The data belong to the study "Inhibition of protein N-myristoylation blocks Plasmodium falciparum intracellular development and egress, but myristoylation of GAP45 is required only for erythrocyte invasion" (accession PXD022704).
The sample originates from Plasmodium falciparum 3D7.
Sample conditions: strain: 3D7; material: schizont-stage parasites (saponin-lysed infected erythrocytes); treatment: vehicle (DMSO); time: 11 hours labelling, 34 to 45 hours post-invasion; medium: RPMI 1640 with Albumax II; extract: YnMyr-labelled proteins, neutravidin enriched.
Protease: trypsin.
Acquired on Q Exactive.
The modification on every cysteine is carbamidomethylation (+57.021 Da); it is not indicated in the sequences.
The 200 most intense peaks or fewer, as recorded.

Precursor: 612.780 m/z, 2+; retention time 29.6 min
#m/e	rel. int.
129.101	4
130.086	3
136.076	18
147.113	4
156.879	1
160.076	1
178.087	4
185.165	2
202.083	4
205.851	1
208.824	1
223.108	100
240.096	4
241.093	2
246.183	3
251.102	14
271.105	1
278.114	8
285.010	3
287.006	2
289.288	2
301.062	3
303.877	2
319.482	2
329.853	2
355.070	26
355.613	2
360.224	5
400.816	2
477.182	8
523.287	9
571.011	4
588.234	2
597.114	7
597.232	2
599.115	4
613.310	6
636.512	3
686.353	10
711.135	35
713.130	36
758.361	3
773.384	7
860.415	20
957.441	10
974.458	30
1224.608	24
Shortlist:
1. SYNSSYYNVK | 99%
Modified residues: none | Theoretical neutral mass: 1223.5459 Da | Explained intensity: 54% | Bond coverage: 8 of 9 | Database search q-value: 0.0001 | Source protein: Uncharacterized protein (PF3D7_0811600, Q8IAV1) | Precursor neutral mass: 1223.545 Da
Ion assignments: 129.101 y1-H2O | 130.086 y1-NH3 | 136.076 imm. Y | 147.113 y1 | 202.083 int(NS) | 223.108 a2 | 246.183 y2 | 251.102 b2 | 278.114 int(YN) | 360.224 y3 | 523.287 y4 | 686.353 y5 | 773.384 y6 | 860.415 y7 | 974.458 y8